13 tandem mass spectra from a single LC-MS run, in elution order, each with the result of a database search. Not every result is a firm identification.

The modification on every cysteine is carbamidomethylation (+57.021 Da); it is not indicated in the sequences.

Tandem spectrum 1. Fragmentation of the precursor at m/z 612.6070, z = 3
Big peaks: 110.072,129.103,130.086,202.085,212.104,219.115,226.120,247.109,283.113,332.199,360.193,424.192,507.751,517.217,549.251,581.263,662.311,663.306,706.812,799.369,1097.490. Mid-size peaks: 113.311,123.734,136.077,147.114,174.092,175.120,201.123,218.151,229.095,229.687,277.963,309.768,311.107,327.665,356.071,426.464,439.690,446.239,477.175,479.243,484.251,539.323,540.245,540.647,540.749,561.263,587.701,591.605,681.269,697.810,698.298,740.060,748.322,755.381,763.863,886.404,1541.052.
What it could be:
* M[Oxidation]YLSNNPNSHTDNNAK: very strong
Mods: oxidation on M1 | Calculated mass: 1834.7904 Da | Error: +4.8 ppm | Taxon: Homo sapiens
Identified fragments:
y1 147.11
y2 218.15
y3 332.20
y4 446.24
y5 561.26
y6 662.31
y7 799.37
y8 886.40
y10 1097.49
y10++ 549.25
y12++ 663.31
y13++ 706.81
b2 311.11
b3 424.19
y1-H2O 129.10
y1-NH3 130.09
y2-NH3 201.12
y10-H2O++ 540.25
y10-NH3++ 540.75
y13-H2O++ 697.81
y13-NH3++ 698.30
b2-CH4SO 247.11
b3-CH4SO 360.19
a2 283.11
internal-NP 212.10
internal-NN 229.10
immonium H 110.07
immonium Y 136.08

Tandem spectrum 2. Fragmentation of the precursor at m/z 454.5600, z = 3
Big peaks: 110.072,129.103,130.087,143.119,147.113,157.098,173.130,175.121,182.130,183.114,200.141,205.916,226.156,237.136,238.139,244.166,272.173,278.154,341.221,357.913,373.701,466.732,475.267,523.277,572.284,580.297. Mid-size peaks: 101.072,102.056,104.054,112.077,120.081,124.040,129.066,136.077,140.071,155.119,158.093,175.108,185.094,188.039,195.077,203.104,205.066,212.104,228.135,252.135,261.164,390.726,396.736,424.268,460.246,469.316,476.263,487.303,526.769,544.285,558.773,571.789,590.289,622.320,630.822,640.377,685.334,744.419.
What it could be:
* TTNLADRN[Deamidated]SNVR: strong
Mods: deamidation on N8 | Calculated mass: 1360.6695 Da | Error: -8.3 ppm | Taxon: Homo sapiens
Identified fragments:
y1 175.12
y4 475.27
y4++ 238.14
y5 590.29
y6++ 373.70
y8++ 466.73
y9++ 523.28
y10++ 580.30
y11++ 630.82
b2 203.10
y1-NH3 158.09
y5-H2O 572.28
y10-NH3++ 571.79
b2-H2O 185.09
a2 175.11

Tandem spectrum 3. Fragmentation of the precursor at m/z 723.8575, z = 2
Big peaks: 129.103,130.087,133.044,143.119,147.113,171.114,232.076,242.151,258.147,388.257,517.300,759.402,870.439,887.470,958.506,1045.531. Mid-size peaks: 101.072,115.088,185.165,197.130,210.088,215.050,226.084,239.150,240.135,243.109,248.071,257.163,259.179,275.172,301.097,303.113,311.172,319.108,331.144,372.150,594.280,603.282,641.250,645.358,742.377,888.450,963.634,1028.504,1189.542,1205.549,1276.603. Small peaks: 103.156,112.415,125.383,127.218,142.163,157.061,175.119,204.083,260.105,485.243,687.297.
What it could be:
* VAACSAQNQELQK: very strong
Mods: only the fixed ones | Calculated mass: 1445.6933 Da | Error: +5.0 ppm | Taxon: Homo sapiens
Identified fragments:
y1 147.11
y2 275.17
y3 388.26
y4 517.30
y5 645.36
y6 759.40
y7 887.47
y8 958.51
y9 1045.53
y10++ 603.28
y11 1276.60
b2 171.11
b3 242.15
y1-H2O 129.10
y1-NH3 130.09
y2-H2O 257.16
y2-NH3 258.15
y6-NH3 742.38
y7-NH3 870.44
y9-NH3 1028.50
y10-H2O++ 594.28
a2 143.12
internal-AC-CO 204.08
internal-AC 232.08
internal-QN 243.11
internal-CS 248.07
internal-ACS-H2O 301.10
internal-AAC 303.11
internal-ACS 319.11
internal-NQE 372.15
immonium Q 101.07
immonium C(cam) 133.04

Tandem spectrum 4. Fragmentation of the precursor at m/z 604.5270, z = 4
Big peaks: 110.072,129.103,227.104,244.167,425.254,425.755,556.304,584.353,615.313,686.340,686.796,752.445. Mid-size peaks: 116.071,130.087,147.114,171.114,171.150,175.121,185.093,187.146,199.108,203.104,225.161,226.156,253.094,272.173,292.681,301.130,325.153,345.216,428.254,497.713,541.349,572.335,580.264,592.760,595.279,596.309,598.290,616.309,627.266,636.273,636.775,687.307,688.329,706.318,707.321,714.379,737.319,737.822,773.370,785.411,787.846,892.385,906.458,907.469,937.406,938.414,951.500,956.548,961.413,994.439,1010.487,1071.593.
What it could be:
* IKN[Deamidated]GSNPETTTSGGCHSPEDTPK: strong
* IKNGSN[Deamidated]PETTTSGGCHSPEDTPK: very weak
Mods: deamidation on N3 | Calculated mass: 2414.0656 Da | Error: +5.5 ppm | Taxon: Homo sapiens
Identified fragments for the leading candidate:
y1 147.11
y2 244.17
y3 345.22
y6 686.34
y7 773.37
y11++ 592.76
y12++ 636.27
y13++ 686.80
y14++ 737.32
y15++ 787.85
b6 615.31
y1-H2O 129.10
y1-NH3 130.09
y2-H2O 226.16
y12-H2O++ 627.27
y17-NH3++ 892.39
b2-NH3 225.16
b4-NH3++ 199.11
b6-NH3 598.29
immonium H 110.07
y12++ 13C 636.78
y14++ 13C 737.82

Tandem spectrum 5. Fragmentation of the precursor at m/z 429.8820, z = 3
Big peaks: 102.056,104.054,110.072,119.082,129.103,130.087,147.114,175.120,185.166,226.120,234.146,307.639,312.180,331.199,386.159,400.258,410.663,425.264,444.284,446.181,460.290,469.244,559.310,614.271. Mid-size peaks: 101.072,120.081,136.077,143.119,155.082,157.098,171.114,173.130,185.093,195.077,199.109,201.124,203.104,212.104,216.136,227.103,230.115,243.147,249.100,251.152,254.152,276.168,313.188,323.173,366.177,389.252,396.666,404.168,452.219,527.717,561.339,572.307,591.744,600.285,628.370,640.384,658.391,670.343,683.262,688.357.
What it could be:
* KNPEMEDLPSK: very strong
Mods: none | Calculated mass: 1286.6177 Da | Error: +5.1 ppm | Taxon: Homo sapiens
Identified fragments:
y1 147.11
y2 234.15
y3 331.20
y4 444.28
y5 559.31
y6 688.36
b2 243.15
b4 469.24
b5 600.29
y1-H2O 129.10
y1-NH3 130.09
y2-H2O 216.14
y3-H2O 313.19
y3-H2O++ 157.10
y6-H2O 670.34
b2-NH3 226.12
b3-NH3 323.17
b4-NH3 452.22
immonium E 102.06
immonium M 104.05

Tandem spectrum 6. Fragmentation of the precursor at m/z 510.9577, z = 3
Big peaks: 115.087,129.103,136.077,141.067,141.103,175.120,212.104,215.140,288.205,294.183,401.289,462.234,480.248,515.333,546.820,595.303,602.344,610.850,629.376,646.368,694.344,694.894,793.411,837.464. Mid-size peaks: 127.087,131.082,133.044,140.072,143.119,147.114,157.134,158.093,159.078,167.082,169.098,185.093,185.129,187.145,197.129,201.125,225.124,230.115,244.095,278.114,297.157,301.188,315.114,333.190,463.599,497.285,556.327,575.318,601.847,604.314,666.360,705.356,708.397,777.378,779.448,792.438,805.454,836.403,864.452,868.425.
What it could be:
* AAPAQVRPPSPGNIR: very strong
Mods: none | Calculated mass: 1529.8427 Da | Error: +5.6 ppm | Taxon: Homo sapiens
Identified fragments:
y1 175.12
y2 288.21
y5 556.33
y8 837.46
y9++ 497.29
y10++ 546.82
y11++ 610.85
y12++ 646.37
y13++ 694.89
y13+++ 463.60
y1-NH3 158.09
y11-H2O++ 601.85
a2 115.09
internal-PAQ 297.16

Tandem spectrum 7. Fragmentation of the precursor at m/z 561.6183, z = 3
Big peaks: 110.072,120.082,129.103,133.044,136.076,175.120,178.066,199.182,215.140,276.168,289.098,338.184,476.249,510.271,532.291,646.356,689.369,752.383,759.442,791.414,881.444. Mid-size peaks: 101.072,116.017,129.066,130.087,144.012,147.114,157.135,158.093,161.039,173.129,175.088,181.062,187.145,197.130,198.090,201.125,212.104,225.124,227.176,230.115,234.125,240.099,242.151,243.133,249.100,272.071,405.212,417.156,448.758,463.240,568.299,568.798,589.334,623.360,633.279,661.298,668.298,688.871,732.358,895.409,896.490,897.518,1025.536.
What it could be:
* CQQLQEHLGLAETR: very strong
Mods: only the fixed ones | Calculated mass: 1681.8206 Da | Error: +7.4 ppm | Taxon: Homo sapiens
Identified fragments:
y1 175.12
y2 276.17
y3 405.21
y4 476.25
y5 589.33
y6 646.36
y7 759.44
y8++ 448.76
y9 1025.54
b2 289.10
b3 417.16
y1-NH3 158.09
y4-NH3++ 230.12
y10-H2O++ 568.30
y12-H2O++ 688.87
y12-NH3++ 689.37
b2-NH3 272.07
a1 133.04
internal-QL 242.15
immonium Q 101.07
immonium H 110.07
y10-H2O++ 13C 568.80

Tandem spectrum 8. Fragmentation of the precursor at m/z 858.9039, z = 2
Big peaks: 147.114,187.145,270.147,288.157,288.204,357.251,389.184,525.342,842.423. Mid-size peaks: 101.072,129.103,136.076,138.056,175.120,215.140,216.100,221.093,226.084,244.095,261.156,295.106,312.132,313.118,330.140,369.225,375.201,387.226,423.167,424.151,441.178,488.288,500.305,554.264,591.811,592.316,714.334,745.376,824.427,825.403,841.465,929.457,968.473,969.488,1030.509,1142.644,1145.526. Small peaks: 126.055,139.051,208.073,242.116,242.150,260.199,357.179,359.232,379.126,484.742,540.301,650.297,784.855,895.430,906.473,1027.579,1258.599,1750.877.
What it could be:
* ENSQLDTSPPCLGGNK: very strong
Mods: only the fixed ones | Calculated mass: 1715.7785 Da | Error: +8.6 ppm | Taxon: Homo sapiens
Identified fragments:
y1 147.11
y2 261.16
y4 375.20
y5 488.29
y7 745.38
y8 842.42
y9 929.46
y10 1030.51
y11 1145.53
y12 1258.60
b2 244.10
y1-H2O 129.10
y8-NH3 825.40
b2-H2O 226.08
b3-H2O 313.12
b4-H2O 441.18
b5-H2O 554.26
a2 216.10
internal-NSQ-H2O 312.13
internal-NSQ 330.14
internal-QLD 357.18
immonium Q 101.07

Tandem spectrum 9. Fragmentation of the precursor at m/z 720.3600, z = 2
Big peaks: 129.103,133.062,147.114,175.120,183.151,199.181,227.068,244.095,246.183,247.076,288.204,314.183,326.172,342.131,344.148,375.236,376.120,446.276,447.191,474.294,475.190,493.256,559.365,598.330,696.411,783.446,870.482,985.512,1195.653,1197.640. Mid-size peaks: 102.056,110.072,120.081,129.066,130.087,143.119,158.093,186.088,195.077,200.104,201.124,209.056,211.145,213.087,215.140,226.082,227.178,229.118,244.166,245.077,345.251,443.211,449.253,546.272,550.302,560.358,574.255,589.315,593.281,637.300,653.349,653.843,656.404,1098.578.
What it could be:
* DQ[Deamidated]PLDSSHIASIR: moderate
* DQPLDSSHIASIR with an M+1 precursor: very weak
Taxon: Homo sapiens
Identified fragments for the leading candidate:
y1 175.12
y2 288.20
y3 375.24
y4 446.28
y5 559.37
y6 696.41
y7 783.45
y8 870.48
y9 985.51
y9++ 493.26
y10 1098.58
y11 1195.65
y11++ 598.33
b2 245.08
b3 342.13
y1-NH3 158.09
y11-H2O++ 589.32
y12-H2O++ 653.84
b2-H2O 227.07
internal-PLD 326.17
internal-PLDSSH 637.30
immonium H 110.07

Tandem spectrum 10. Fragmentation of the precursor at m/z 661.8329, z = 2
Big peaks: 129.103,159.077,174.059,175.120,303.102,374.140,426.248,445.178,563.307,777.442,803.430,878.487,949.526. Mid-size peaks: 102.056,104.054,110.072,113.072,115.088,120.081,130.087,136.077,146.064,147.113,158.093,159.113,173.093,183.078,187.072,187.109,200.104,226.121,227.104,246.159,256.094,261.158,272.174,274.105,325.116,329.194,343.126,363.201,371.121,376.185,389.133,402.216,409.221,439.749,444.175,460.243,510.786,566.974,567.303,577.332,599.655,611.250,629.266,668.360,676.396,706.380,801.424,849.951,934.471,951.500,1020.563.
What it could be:
* [Acetyl]-MEAATTLHPGPR: very strong
Mods: acetylation on the N-terminus | Calculated mass: 1321.6449 Da | Error: +4.8 ppm | Taxon: Homo sapiens
Identified fragments:
y1 175.12
y2 272.17
y3 329.19
y4 426.25
y5 563.31
y6 676.40
y7 777.44
y8 878.49
y8++ 439.75
y9 949.53
y10 1020.56
y10++ 510.79
b1 174.06
b2 303.10
b3 374.14
b4 445.18
y1-NH3 158.09
y4-NH3 409.22
b6-H2O 629.27
a1 146.06
internal-AT 173.09
immonium E 102.06
immonium M 104.05
immonium H 110.07

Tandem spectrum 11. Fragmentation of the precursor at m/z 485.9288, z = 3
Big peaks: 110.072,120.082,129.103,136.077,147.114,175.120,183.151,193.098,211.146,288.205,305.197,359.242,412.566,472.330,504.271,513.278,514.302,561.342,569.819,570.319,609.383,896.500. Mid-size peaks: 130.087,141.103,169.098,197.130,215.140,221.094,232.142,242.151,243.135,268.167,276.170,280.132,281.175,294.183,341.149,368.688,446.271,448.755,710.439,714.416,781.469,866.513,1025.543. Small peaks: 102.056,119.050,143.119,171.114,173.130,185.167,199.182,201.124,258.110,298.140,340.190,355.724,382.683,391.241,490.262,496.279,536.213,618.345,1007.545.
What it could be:
* GYPLEDATHIALR: very strong
Mods: none | Calculated mass: 1454.7518 Da | Error: +8.8 ppm | Taxon: Homo sapiens
Identified fragments:
y1 175.12
y2 288.21
y3 359.24
y4 472.33
y5 609.38
y5++ 305.20
y6 710.44
y6++ 355.72
y7 781.47
y7++ 391.24
y8 896.50
y8++ 448.76
y9 1025.54
y9++ 513.28
y10++ 569.82
y11++ 618.35
y11+++ 412.57
b2 221.09
y9-H2O 1007.55
y9-H2O++ 504.27
a2 193.10
internal-PL-CO 183.15
internal-PL 211.15
internal-LE-CO 215.14
internal-LE 243.14
internal-PLE 340.19
immonium E 102.06
immonium H 110.07
immonium Y 136.08
y10++ 13C 570.32

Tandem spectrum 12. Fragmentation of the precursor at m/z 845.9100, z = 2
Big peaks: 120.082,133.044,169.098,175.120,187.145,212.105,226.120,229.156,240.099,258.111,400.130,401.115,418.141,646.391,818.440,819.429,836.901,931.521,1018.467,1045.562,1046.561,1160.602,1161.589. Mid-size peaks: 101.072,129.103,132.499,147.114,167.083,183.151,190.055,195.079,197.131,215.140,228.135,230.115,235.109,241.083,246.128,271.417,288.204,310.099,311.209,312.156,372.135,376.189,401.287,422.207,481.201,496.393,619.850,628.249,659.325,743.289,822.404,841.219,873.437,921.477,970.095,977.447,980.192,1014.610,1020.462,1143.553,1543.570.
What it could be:
* QECLNN[Deamidated]IGDASSLIR: weak
* QECLN[Deamidated]NIGDASSLIR: weak
Taxon: Homo sapiens
Identified fragments for the leading candidate:
y1 175.12
y2 288.20
y3 401.29
y6 646.39
y8 818.44
y9 931.52
y10 1046.56
y11 1160.60
b2 258.11
b3 418.14
y11-NH3 1143.55
b2-H2O 240.10
b2-NH3 241.08
b3-H2O 400.13
b3-NH3 401.12
b5-NH3 628.25
a1 101.07
a2 230.12
prec-H2O++ 836.90
internal-LN 228.14
immonium C(cam) 133.04

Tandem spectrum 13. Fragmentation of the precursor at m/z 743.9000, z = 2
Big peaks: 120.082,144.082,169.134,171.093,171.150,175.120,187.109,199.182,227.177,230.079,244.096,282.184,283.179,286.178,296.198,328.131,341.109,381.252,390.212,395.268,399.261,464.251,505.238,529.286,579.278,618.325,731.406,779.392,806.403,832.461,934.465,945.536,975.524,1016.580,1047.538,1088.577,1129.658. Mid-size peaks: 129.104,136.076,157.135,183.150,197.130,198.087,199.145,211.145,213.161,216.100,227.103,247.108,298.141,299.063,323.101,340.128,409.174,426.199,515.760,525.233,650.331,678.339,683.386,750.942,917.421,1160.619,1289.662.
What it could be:
* NN[Deamidated]QLALTLIDTNR: moderate
* N[Deamidated]NQLALTLIDTNR: very weak
Taxon: Homo sapiens
Identified fragments for the leading candidate:
y1 175.12
y3 390.21
y4 505.24
y5 618.33
y6 731.41
y7 832.46
y8 945.54
y9 1016.58
y10 1129.66
b2 230.08
b3-H2O 340.13
b3-NH3 341.11
b5-NH3 525.23
internal-ALT 286.18
internal-LALT 399.26

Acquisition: The sample was taken from Homo sapiens. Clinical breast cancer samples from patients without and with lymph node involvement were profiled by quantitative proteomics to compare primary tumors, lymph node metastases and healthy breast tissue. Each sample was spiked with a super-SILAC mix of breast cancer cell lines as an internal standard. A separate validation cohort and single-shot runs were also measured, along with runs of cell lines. Conditions of this sample: material: cell line. Peptides were generated by digestion with trypsin. Tandem mass spectra were obtained by HCD.